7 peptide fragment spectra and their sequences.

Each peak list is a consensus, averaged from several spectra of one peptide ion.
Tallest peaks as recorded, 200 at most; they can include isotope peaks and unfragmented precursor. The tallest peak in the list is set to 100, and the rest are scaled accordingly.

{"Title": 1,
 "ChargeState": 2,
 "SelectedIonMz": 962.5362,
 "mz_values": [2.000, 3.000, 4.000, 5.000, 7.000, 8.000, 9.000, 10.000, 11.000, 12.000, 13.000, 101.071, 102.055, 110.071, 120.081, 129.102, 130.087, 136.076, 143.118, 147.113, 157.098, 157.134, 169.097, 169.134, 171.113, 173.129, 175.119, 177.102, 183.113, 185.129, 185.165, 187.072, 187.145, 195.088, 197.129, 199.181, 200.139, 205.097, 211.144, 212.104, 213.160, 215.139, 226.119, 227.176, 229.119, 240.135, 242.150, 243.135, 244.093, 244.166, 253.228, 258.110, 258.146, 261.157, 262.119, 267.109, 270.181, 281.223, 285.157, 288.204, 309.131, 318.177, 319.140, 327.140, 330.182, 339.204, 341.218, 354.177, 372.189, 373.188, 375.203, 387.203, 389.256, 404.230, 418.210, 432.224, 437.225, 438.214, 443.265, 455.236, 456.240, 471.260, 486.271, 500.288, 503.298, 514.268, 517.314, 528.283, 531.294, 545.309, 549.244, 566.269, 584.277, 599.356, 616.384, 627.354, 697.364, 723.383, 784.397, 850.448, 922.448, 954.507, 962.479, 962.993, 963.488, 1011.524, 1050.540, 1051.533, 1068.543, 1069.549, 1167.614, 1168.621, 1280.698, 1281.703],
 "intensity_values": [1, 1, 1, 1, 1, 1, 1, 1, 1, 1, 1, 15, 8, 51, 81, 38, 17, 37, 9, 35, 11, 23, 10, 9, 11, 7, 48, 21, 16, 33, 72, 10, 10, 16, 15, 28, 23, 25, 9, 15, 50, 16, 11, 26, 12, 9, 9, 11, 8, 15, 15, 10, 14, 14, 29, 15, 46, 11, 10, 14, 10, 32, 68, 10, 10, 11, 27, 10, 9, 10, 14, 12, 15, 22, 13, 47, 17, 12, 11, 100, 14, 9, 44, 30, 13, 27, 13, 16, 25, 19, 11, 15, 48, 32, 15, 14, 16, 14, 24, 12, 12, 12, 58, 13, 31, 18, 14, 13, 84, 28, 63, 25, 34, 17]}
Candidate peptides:
1. LVGFNLLVGGGLSIEHGNK	0.99
Ion assignments: 102.055 (immonium E) | 110.071 (immonium H) | 120.081 (immonium F) | 129.102 (y_1-H2O) | 130.087 (y_1-NH3) | 143.118 (GL-CO internal) | 147.113 (y_1) | 157.098 (VG internal) | 171.113 (GL internal) | 177.102 (GF-CO internal) | 185.165 (a_2) | 195.088 (HG internal) | 199.181 (LL-CO internal) | 205.097 (GF internal) | 213.160 (b_2) | 215.139 (IE-CO internal) | 227.176 (LL internal) | 240.135 (GLS-H2O internal) | 243.135 (IE internal) | 258.146 (GLS internal) | 261.157 (y_2) | 262.119 (FN internal) | 267.109 (EH internal) | 270.181 (b_3) | 285.157 (GGGL internal) | 309.131 (HGN internal) | 318.177 (y_3) | 319.140 (GFN internal) | 341.218 (NLL internal) | 375.203 (FNL internal) | 418.210 (VGFN internal) | 432.224 (GFNL internal) | 437.225 (y_4-H2O) | 438.214 (y_4-NH3) | 455.236 (y_4) | 456.240 (y_4 iso1) | 503.298 (a_5) | 514.268 (b_5-NH3) | 531.294 (b_5) | 566.269 (y_5-H2O) | 584.277 (y_5) | 627.354 (b_6-NH3) | 697.364 (y_6) | 784.397 (y_7) | 954.507 (y_9) | 1011.524 (y_10) | 1050.540 (y_11-H2O) | 1051.533 (y_11-H2O iso1) | 1068.543 (y_11) | 1069.549 (y_11 iso1) | 1167.614 (y_12) | 1168.621 (y_12 iso1) | 1280.698 (y_13) | 1281.703 (y_13 iso1)

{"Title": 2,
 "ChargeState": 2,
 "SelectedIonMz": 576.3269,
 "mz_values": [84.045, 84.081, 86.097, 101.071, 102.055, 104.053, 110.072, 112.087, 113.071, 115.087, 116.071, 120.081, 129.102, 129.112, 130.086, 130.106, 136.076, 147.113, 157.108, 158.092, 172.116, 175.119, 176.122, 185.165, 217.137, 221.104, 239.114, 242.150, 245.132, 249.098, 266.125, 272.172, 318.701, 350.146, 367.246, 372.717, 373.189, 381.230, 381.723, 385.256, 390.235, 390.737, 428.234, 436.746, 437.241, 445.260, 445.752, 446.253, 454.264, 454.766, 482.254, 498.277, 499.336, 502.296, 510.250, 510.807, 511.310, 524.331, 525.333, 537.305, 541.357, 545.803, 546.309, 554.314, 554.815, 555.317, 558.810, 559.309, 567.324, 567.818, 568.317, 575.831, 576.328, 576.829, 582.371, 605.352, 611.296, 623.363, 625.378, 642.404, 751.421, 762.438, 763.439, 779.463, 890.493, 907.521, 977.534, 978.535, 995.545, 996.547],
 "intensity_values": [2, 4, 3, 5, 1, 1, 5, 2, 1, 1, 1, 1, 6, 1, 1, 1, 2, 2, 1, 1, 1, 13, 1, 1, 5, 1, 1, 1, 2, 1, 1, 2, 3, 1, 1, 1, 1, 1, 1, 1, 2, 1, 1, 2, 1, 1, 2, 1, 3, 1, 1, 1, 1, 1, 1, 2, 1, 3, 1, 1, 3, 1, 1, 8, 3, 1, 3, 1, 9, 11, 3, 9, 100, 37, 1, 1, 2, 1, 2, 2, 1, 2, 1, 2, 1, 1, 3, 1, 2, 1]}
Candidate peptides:
1. MLQHTPIRR	0.99
Ion assignments: 84.045 (immonium Q-NH3) | 86.097 (immonium L/I) | 101.071 (immonium Q) | 104.053 (immonium M) | 110.072 (immonium H) | 112.087 (immonium R-NH3) | 129.112 (immonium R) | 157.108 (y_1-H2O) | 158.092 (y_1-NH3) | 175.119 (y_1) | 176.122 (y_1 iso1) | 217.137 (a_2) | 221.104 (HT-H2O internal) | 239.114 (HT internal) | 242.150 (LQ internal) | 245.132 (b_2) | 266.125 (QH internal) | 367.246 (PIR internal) | 373.189 (b_3) | 381.230 (y_6-H2O²⁺) | 381.723 (y_6-NH3²⁺) | 390.235 (y_6²⁺) | 390.737 (y_6²⁺ iso1) | 445.260 (y_7-H2O²⁺) | 445.752 (y_7-NH3²⁺) | 446.253 (y_7-NH3²⁺ iso1) | 454.264 (y_7²⁺) | 454.766 (y_7²⁺ iso1) | 482.254 (a_4) | 502.296 (y_8-NH3²⁺) | 510.250 (b_4) | 510.807 (y_8²⁺) | 511.310 (y_8²⁺ iso1) | 524.331 (y_4-NH3) | 525.333 (y_4-NH3 iso1) | 541.357 (y_4) | 567.324 (parent-H2O²⁺) | 567.818 (parent-NH3²⁺) | 568.317 (parent-NH3²⁺ iso1) | 576.328 (parent²⁺) | 576.829 (parent²⁺ iso1) | 611.296 (b_5) | 625.378 (y_5-NH3) | 642.404 (y_5) | 762.438 (y_6-NH3) | 763.439 (y_6-NH3 iso1) | 779.463 (y_6) | 890.493 (y_7-NH3) | 907.521 (y_7) | 977.534 (b_8) | 978.535 (b_8 iso1)

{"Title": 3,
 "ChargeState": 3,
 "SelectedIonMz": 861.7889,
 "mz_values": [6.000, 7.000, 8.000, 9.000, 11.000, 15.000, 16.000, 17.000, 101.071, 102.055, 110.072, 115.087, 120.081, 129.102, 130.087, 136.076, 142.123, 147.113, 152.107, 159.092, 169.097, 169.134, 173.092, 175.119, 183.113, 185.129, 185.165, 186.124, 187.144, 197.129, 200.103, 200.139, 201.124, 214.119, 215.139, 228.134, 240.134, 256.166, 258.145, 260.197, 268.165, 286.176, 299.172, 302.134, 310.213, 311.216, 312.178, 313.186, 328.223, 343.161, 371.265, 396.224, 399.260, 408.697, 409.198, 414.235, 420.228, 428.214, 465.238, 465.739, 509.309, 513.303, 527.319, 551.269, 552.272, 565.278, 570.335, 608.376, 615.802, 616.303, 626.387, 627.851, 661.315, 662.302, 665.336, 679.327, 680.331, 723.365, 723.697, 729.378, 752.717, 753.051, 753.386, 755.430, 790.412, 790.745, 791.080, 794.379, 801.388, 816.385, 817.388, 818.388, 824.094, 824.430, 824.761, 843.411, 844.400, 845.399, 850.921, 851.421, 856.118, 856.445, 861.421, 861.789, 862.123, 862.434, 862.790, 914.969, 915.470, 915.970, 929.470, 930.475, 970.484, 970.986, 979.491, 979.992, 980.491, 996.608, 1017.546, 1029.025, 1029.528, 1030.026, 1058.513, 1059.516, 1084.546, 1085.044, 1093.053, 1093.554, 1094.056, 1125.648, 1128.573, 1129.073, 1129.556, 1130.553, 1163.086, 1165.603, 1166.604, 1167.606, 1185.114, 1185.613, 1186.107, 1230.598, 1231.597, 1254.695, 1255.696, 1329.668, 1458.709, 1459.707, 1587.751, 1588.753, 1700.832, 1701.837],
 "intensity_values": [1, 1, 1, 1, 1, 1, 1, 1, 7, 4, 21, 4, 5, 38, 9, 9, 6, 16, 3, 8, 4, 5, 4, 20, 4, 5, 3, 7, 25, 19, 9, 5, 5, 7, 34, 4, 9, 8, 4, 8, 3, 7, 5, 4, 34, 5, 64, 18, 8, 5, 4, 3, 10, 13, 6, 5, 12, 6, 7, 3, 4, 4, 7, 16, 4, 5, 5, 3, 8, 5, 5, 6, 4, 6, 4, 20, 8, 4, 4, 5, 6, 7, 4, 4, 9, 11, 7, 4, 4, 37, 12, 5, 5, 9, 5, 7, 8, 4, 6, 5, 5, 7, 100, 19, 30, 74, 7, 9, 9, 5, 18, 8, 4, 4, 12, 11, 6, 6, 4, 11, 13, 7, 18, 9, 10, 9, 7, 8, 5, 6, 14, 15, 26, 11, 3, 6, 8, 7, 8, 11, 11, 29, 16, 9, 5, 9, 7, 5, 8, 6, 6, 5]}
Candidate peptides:
1. LTLAQVEKLEEVTAELHQMC[Carbamidomethyl]LK	0.99
Ion assignments: 101.071 (immonium Q) | 102.055 (immonium E) | 110.072 (immonium H) | 129.102 (y_1-H2O) | 130.087 (y_1-NH3) | 147.113 (y_1) | 173.092 (TA internal) | 183.113 (VT-H2O internal) | 185.129 (LA internal) | 187.144 (a_2) | 197.129 (b_2-H2O) | 200.103 (AQ internal) | 200.139 (QV-CO internal) | 201.124 (VT internal) | 215.139 (b_2) | 228.134 (QV internal) | 240.134 (EK-H2O internal) | 258.145 (EK internal) | 260.197 (y_2) | 268.165 (TLA-H2O internal) | 286.176 (TLA internal) | 299.172 (AQV internal) | 302.134 (TAE internal) | 310.213 (b_3-H2O) | 311.216 (b_3-H2O iso1) | 313.186 (LAQ internal) | 328.223 (b_3) | 371.265 (a_4) | 399.260 (b_4) | 408.697 (y_6²⁺) | 409.198 (y_6²⁺ iso1) | 414.235 (TLAQ internal) | 420.228 (y_3) | 428.214 (AQVE internal) | 465.238 (y_7²⁺) | 465.739 (y_7²⁺ iso1) | 509.309 (b_5-H2O) | 527.319 (b_5) | 551.269 (y_4) | 552.272 (y_4 iso1) | 565.278 (y_9²⁺) | 608.376 (b_6-H2O) | 615.802 (y_10²⁺) | 616.303 (y_10²⁺ iso1) | 626.387 (b_6) | 627.851 (b_11²⁺) | 662.302 (y_5-NH3) | 665.336 (y_11²⁺) | 679.327 (y_5) | 680.331 (y_5 iso1) | 752.717 (y_19³⁺) | 753.051 (y_19³⁺ iso1) | 753.386 (y_19³⁺ iso2) | 755.430 (b_7) | 790.412 (y_20³⁺) | 790.745 (y_20³⁺ iso1) | 791.080 (y_20³⁺ iso2) | 794.379 (y_13²⁺) | 816.385 (y_6) | 817.388 (y_6 iso1) | 818.388 (y_6 iso2) | 824.094 (y_21³⁺) | 824.430 (y_21³⁺ iso1) | 824.761 (y_21³⁺ iso2) | 850.921 (y_14²⁺) | 851.421 (y_14²⁺ iso1) | 856.118 (parent-NH3³⁺) | 856.445 (parent-NH3³⁺ iso1) | 861.789 (parent³⁺) | 862.123 (parent³⁺ iso1) | 914.969 (y_15²⁺) | 915.470 (y_15²⁺ iso1) | 915.970 (y_15²⁺ iso2) | 929.470 (y_7) | 930.475 (y_7 iso1) | 970.484 (y_16-H2O²⁺) | 970.986 (y_16-H2O²⁺ iso1) | 979.491 (y_16²⁺) | 979.992 (y_16²⁺ iso1) | 980.491 (y_16²⁺ iso2) | 996.608 (b_9) | 1029.025 (y_17²⁺) | 1029.528 (y_17²⁺ iso1) | 1030.026 (y_17²⁺ iso2) | 1058.513 (y_8) | 1059.516 (y_8 iso1) | 1084.546 (y_18-NH3²⁺) | 1085.044 (y_18-NH3²⁺ iso1) | 1093.053 (y_18²⁺) | 1093.554 (y_18²⁺ iso1) | 1094.056 (y_18²⁺ iso2) | 1125.648 (b_10) | 1128.573 (y_19²⁺) | 1129.073 (y_19²⁺ iso1) | 1129.556 (y_9) | 1130.553 (y_9 iso1) | 1185.114 (y_20²⁺) | 1185.613 (y_20²⁺ iso1) | 1186.107 (y_20²⁺ iso2) | 1230.598 (y_10) | 1231.597 (y_10 iso1) | 1254.695 (b_11) | 1255.696 (b_11 iso1) | 1329.668 (y_11) | 1458.709 (y_12) | 1459.707 (y_12 iso1) | 1587.751 (y_13) | 1588.753 (y_13 iso1) | 1700.832 (y_14) | 1701.837 (y_14 iso1)

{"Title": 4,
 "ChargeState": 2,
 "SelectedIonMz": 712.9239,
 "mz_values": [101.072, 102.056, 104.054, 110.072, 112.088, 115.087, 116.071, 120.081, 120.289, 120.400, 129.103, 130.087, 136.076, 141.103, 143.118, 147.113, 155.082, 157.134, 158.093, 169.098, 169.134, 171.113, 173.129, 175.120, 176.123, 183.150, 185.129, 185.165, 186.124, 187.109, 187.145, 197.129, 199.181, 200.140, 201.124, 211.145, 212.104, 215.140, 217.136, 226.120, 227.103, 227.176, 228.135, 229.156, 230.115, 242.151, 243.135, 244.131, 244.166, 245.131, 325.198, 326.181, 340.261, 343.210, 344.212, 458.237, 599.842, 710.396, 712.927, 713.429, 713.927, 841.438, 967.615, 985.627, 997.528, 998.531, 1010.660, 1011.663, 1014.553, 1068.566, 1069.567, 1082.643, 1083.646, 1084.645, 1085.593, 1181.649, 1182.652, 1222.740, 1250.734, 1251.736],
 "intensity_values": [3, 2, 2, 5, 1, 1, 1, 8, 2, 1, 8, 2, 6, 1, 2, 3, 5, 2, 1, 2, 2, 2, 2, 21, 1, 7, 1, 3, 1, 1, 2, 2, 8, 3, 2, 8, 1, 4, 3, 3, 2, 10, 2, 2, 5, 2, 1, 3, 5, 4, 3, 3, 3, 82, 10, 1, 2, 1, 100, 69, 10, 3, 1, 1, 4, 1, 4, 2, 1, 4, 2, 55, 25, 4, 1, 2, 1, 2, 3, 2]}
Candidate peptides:
1. LLLAGVMLRDPAR	0.99
Ion assignments: 104.054 (immonium M) | 112.088 (immonium R-NH3) | 141.103 (PA-CO internal) | 157.134 (LA-CO internal) | 158.093 (y_1-NH3) | 169.098 (PA internal) | 175.120 (y_1) | 176.123 (y_1 iso1) | 185.129 (LA internal) | 199.181 (a_2) | 217.136 (ML-CO internal) | 227.176 (b_2) | 228.135 (AGV internal) | 242.151 (LAG internal) | 245.131 (ML internal) | 325.198 (y_3-H2O) | 326.181 (y_3-NH3) | 340.261 (b_3) | 343.210 (y_3) | 344.212 (y_3 iso1) | 458.237 (y_4) | 599.842 (y_11²⁺) | 710.396 (y_6-NH3) | 712.927 (parent²⁺) | 713.429 (parent²⁺ iso1) | 713.927 (parent²⁺ iso2) | 841.438 (y_7-NH3) | 967.615 (b_9) | 997.528 (y_9-NH3) | 998.531 (y_9-NH3 iso1) | 1014.553 (y_9) | 1068.566 (y_10-NH3) | 1069.567 (y_10-NH3 iso1) | 1082.643 (b_10) | 1083.646 (b_10 iso1) | 1084.645 (b_10 iso2) | 1085.593 (y_10) | 1181.649 (y_11-NH3) | 1182.652 (y_11-NH3 iso1) | 1222.740 (a_12) | 1250.734 (b_12) | 1251.736 (b_12 iso1)

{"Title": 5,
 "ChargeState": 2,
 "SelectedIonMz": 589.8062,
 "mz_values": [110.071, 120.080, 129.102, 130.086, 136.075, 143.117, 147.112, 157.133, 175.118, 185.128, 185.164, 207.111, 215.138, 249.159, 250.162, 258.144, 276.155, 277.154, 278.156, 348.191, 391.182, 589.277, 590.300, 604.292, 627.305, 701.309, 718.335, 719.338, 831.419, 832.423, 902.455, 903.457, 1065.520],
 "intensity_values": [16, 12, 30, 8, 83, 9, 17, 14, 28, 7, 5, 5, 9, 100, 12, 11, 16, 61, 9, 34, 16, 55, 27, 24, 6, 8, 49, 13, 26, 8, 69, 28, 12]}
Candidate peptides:
1. LYAINGGVDEK	0.99
Ion assignments: 129.102 (y_1-H2O) | 130.086 (y_1-NH3) | 136.075 (immonium Y) | 147.112 (y_1) | 157.133 (AI-CO internal) | 185.128 (AI internal) | 249.159 (a_2) | 250.162 (a_2 iso1) | 258.144 (y_2-H2O) | 276.155 (y_2) | 277.154 (b_2) | 278.156 (b_2 iso1) | 348.191 (b_3) | 391.182 (y_3) | 604.292 (y_6) | 701.309 (y_7-NH3) | 718.335 (y_7) | 719.338 (y_7 iso1) | 831.419 (y_8) | 832.423 (y_8 iso1) | 902.455 (y_9) | 903.457 (y_9 iso1) | 1065.520 (y_10)

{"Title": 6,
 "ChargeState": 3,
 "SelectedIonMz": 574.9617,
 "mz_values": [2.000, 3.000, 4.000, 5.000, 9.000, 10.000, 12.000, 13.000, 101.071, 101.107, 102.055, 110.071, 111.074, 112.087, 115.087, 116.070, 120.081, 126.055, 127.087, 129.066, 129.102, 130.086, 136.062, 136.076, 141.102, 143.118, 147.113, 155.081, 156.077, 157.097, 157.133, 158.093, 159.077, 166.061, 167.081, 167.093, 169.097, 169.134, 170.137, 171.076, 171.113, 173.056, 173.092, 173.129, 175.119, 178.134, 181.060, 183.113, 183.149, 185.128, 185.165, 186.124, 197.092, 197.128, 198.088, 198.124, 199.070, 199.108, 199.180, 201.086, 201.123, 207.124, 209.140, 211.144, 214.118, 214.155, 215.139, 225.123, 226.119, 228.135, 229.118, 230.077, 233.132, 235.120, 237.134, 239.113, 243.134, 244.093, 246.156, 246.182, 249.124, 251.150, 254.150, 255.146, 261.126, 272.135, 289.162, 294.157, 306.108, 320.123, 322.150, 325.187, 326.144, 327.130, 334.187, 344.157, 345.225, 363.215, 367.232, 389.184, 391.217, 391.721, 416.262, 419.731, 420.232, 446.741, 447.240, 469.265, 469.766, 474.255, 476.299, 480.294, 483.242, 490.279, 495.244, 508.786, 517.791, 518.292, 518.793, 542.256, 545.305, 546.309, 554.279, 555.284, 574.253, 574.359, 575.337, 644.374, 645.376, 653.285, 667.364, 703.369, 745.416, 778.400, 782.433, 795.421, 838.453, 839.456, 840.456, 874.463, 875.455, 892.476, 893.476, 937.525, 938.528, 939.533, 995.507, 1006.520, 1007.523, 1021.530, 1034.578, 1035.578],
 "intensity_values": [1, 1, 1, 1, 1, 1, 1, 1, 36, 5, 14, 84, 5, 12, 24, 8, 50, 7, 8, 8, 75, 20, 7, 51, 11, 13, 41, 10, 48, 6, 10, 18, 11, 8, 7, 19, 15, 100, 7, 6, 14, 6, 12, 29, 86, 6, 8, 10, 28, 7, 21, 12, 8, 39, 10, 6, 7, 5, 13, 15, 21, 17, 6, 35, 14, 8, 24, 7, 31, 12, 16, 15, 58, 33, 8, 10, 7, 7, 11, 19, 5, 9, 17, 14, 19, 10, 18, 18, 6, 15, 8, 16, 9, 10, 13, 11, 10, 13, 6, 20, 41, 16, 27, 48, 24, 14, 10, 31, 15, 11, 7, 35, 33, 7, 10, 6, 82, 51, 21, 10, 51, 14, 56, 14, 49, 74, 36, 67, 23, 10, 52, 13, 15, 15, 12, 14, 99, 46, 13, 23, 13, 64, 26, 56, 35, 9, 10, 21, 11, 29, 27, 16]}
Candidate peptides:
1. M[Oxidation]LQSQINPQLAGHGGR	0.99
Ion assignments: 101.071 (immonium Q) | 110.071 (immonium H) | 111.074 (immonium H iso1) | 112.087 (immonium R-NH3) | 158.093 (y_1-NH3) | 175.119 (y_1) | 197.128 (b_2-CH4SO) | 233.132 (a_2) | 261.126 (b_2) | 272.135 (y_3-NH3) | 289.162 (y_3) | 325.187 (b_3-CH4SO) | 326.144 (QSQ-H2O internal) | 334.187 (y_7²⁺) | 344.157 (QSQ internal) | 389.184 (b_3) | 446.741 (y_9²⁺) | 447.240 (y_9²⁺ iso1) | 483.242 (y_5) | 495.244 (y_10-NH3²⁺) | 554.279 (y_6) | 555.284 (y_6 iso1) | 667.364 (y_7) | 778.400 (y_8-NH3) | 795.421 (y_8) | 875.455 (y_9-NH3) | 892.476 (y_9) | 893.476 (y_9 iso1) | 1006.520 (y_10) | 1007.523 (y_10 iso1)

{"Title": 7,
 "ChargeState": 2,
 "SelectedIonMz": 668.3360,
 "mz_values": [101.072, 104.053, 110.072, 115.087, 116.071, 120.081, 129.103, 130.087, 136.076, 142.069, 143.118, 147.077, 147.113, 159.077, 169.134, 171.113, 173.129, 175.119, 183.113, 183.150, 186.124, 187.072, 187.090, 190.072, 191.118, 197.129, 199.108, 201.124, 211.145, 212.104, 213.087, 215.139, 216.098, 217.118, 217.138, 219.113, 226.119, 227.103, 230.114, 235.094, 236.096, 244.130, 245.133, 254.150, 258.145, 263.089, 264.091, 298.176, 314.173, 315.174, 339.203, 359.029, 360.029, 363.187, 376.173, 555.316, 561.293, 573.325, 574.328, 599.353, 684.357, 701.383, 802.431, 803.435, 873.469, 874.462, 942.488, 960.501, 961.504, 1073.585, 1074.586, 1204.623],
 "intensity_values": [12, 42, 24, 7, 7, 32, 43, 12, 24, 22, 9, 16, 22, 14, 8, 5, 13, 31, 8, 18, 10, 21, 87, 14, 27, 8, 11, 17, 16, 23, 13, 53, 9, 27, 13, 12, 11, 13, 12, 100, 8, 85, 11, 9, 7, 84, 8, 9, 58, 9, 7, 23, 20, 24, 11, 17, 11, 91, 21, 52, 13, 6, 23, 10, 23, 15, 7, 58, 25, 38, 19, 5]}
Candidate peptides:
1. MMLSATQPLSEK	0.99
Ion assignments: 101.072 (immonium Q) | 104.053 (immonium M) | 129.103 (y_1-H2O) | 130.087 (y_1-NH3) | 147.113 (y_1) | 235.094 (a_2) | 236.096 (a_2 iso1) | 258.145 (y_2-H2O) | 263.089 (b_2) | 264.091 (b_2 iso1) | 298.176 (PLS internal) | 339.203 (QPL internal) | 363.187 (y_3) | 376.173 (b_3) | 555.316 (y_5-H2O) | 573.325 (y_5) | 574.328 (y_5 iso1) | 684.357 (y_6-NH3) | 701.383 (y_6) | 802.431 (y_7) | 803.435 (y_7 iso1) | 873.469 (y_8) | 874.462 (y_8 iso1) | 942.488 (y_9-H2O) | 960.501 (y_9) | 961.504 (y_9 iso1) | 1073.585 (y_10) | 1074.586 (y_10 iso1) | 1204.623 (y_11)

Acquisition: Derived from Escherichia coli. Fragmentation used: HCD.